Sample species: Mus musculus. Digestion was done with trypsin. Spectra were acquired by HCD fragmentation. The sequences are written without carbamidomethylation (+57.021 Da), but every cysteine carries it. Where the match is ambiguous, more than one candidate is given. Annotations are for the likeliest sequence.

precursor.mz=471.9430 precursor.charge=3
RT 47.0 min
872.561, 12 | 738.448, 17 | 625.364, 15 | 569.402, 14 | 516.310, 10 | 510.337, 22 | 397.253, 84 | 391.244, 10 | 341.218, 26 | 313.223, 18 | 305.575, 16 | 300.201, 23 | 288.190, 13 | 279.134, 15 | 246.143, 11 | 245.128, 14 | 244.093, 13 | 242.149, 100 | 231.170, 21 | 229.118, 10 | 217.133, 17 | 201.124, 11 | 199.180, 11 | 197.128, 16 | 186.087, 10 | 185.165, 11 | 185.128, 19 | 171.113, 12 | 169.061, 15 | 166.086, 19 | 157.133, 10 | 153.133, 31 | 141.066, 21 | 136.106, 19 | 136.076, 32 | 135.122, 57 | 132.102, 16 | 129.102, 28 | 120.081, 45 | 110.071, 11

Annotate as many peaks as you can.
* 153.13 = y1
* 300.20 = y2
* 397.25 = y3
* 510.34 = y4
* 625.36 = y5
* 738.45 = y6
* 872.56 = y7
* 186.09 = b2
* 135.12 = y1-H2O
* 136.11 = y1-NH3
* 169.06 = b2-NH3
* 120.08 = Imm-F

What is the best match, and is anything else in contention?
ANDQLK[Label:13C(6)]IDIPFK[Label:13C(6)] (prob. 0.99)

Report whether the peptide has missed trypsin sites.
None present.

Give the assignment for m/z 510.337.
m/z 510.337 is assigned as y4, that is, the last 4 residues (IPFK), charge 1+.

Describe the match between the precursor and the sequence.
The calculated m/z is 471.9428, so the error is +0.4 ppm.

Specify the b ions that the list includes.
b2.